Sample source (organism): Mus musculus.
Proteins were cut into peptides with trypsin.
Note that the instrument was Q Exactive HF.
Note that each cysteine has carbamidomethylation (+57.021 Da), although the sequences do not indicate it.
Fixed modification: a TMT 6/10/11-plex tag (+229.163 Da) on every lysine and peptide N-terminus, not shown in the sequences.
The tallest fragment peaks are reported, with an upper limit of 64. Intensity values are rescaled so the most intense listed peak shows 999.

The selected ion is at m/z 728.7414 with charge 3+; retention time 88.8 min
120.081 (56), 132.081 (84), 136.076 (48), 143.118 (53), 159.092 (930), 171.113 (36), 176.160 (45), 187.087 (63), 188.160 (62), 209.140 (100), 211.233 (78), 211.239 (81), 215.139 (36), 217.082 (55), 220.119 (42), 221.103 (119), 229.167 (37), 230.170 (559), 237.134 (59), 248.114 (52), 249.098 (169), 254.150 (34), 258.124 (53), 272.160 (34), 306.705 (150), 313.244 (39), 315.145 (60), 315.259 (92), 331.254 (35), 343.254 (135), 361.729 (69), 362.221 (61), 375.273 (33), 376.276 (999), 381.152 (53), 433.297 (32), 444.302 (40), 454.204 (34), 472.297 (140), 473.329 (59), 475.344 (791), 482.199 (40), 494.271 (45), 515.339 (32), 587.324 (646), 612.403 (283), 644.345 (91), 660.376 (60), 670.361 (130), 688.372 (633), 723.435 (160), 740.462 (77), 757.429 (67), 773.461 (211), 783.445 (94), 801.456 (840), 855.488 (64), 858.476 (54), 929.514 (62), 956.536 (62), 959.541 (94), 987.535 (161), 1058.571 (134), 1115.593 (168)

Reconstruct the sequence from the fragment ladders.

The 3+ precursor at m/z 728.7414 corresponds to a neutral mass of 2183.202 Da.

Take water plus a proton (19.018) as the start and read the y series from the C-terminus:
y1 376.276: +357.258 = K(+229.16)
y2 475.344: +99.068 = V
y3 612.403: +137.059 = H
y4 740.462: +128.059 = Q
y5 855.488: +115.026 = D
y6 956.536: +101.048 = T
Last y ion to whole peptide (MH+): 1227.67 = an unassigned stretch

Take a proton (1.007) as the start and read the b series from the N-terminus:
b1 343.254: +342.247 = L/I with the terminal +229.16
b2 472.297: +129.043 = E
b3 587.324: +115.027 = D
b4 688.372: +101.048 = T
b5 801.456: +113.084 = L/I
b6 987.535: +186.079 = W
b7 1058.571: +71.036 = A
b8 1115.593: +57.022 = G

b 1115.593 plus y 956.536 differs from the neutral mass plus two protons by 113.09 = L/I

Sequence matched: LEDTLWAGLTDQHVK (theoretical mass 2183.199 Da). Telling L from I takes more than these masses.

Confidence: very high
Ions assigned: 143.118 = internal-GL-CO | 159.092 = immonium W | 171.113 = internal-GL | 209.140 = internal-HV-CO | 215.139 = internal-TL | 217.082 = internal-DT | 230.170 = cleaved tag | 237.134 = internal-HV | 254.150 = internal-GLT-H2O | 258.124 = internal-WA | 272.160 = internal-GLT | 306.705 = y3(2+) | 315.145 = internal-WAG | 315.259 = a1 | 343.254 = b1 | 362.221 = y4-NH3(2+) | 376.276 = y1 | 381.152 = internal-DQH | 444.302 = a2 | 472.297 = b2 | 475.344 = y2 | 482.199 = internal-TDQH | 587.324 = b3 | 612.403 = y3 | 660.376 = a4 | 670.361 = b4-H2O | 688.372 = b4 | 723.435 = y4-NH3 | 740.462 = y4 | 773.461 = a5 | 783.445 = b5-H2O | 801.456 = b5 | 855.488 = y5 | 956.536 = y6 | 959.541 = a6 | 987.535 = b6 | 1058.571 = b7 | 1115.593 = b8